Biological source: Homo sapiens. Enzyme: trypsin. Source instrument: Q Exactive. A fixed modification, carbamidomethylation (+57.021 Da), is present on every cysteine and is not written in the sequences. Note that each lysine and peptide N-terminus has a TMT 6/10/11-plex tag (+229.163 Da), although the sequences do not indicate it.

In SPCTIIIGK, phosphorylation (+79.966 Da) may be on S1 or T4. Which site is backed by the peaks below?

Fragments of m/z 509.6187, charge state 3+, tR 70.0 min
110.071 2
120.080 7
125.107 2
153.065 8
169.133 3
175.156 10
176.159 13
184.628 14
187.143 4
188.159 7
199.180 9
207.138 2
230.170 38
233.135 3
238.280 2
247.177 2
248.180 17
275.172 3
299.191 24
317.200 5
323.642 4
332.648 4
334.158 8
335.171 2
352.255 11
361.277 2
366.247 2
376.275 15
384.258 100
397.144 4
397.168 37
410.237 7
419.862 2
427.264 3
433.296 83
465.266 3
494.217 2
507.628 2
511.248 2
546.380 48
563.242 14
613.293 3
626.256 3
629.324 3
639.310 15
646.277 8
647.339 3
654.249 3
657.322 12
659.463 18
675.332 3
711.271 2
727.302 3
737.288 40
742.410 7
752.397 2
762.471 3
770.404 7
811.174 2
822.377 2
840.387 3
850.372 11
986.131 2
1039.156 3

With the modification on S1 there is a fit to b1 at 397.168, b2 at 494.217 and b3 at 654.249; with it on T4 there is not. The site turns out to be S1: S[Phospho]PCTIIIGK.

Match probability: 0.99
Explained peaks: cleaved tag (230.170) | y1 (376.275) | b1 (397.168) | y2 (433.296) | b2 (494.217) | y3 (546.380) | a3 (626.256) | b3 (654.249) | b4-H3PO4 (657.322) | y4 (659.463) | b4-H2O (737.288) | b5-H3PO4 (770.404) | b5-H2O (850.372)